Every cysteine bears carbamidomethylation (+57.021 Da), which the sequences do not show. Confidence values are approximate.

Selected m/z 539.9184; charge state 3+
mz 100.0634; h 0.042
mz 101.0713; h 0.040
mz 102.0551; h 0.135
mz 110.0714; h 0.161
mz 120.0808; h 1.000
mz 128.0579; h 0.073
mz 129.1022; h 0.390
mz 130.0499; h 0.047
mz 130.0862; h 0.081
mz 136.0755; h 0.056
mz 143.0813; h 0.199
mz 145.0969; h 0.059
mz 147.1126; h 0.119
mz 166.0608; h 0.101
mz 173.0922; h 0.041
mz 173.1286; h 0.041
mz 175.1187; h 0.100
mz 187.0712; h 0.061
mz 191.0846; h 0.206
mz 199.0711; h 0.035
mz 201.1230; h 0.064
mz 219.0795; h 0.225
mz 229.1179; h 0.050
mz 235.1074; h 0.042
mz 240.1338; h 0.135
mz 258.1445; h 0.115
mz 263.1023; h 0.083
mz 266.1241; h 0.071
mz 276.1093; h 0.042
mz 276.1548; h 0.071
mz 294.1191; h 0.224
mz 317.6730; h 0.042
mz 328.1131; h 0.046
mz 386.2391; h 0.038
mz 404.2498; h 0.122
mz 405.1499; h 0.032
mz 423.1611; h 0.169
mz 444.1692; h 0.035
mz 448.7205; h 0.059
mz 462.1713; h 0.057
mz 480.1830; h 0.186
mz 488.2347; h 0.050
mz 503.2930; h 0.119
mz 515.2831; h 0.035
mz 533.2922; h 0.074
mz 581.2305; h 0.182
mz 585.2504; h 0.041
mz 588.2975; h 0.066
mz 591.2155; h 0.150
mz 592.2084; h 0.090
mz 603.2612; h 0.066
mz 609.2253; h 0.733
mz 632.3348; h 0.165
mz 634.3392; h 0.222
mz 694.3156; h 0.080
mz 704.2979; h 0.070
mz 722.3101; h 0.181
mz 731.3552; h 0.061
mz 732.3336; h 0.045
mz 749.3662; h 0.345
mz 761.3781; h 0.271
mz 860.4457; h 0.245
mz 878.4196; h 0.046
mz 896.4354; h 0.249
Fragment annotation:
* 147.1126 = y1 +K
* 276.1548 = y2 +E
* 404.2498 = y3 +K
* 533.2922 = y4 +E
* 634.3392 = y5 +T
* 317.6730 = y5^2
* 749.3662 = y6 +D
* 896.4354 = y7 +F
* 448.7205 = y7^2
* 166.0608 = b1 +[Formyl]-H
* 294.1191 = b2 +Q
* 423.1611 = b3 +E
* 480.1830 = b4 +G
* 609.2253 = b5 +E
* 722.3101 = b6 +I
* 129.1022 = y1-H2O
* 130.0862 = y1-NH3
* 258.1445 = y2-H2O
* 386.2391 = y3-H2O
* 515.2831 = y4-H2O
* 731.3552 = y6-H2O
* 732.3336 = y6-NH3
* 878.4196 = y7-H2O
* 276.1093 = b2-H2O
* 405.1499 = b3-H2O
* 462.1713 = b4-H2O
* 591.2155 = b5-H2O
* 704.2979 = b6-H2O
* 266.1241 = a2
* 581.2305 = a5
* 694.3156 = a6
* 187.0712 = EG internal
* 235.1074 = FD-CO internal
* 263.1023 = FD internal
* 444.1692 = QEGE internal
* 488.2347 = TEKE internal
* 101.0713 = imm Q
* 102.0551 = imm E
* 110.0714 = imm H
* 120.0808 = imm F
Putative peptide: [Formyl]-HQEGEIFDTEKEK - fairly high, 90%
Chemical formula: C69H104N18O27 | Error: +1.0 ppm | Matched intensity: 71% | Backbone bonds with an ion: 12 of 12 | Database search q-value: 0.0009 | Residues whose order the peaks leave open: none

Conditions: This sample is of Homo sapiens origin. The protease here was trypsin. Instrument = Q Exactive Plus; fragmentation = HCD.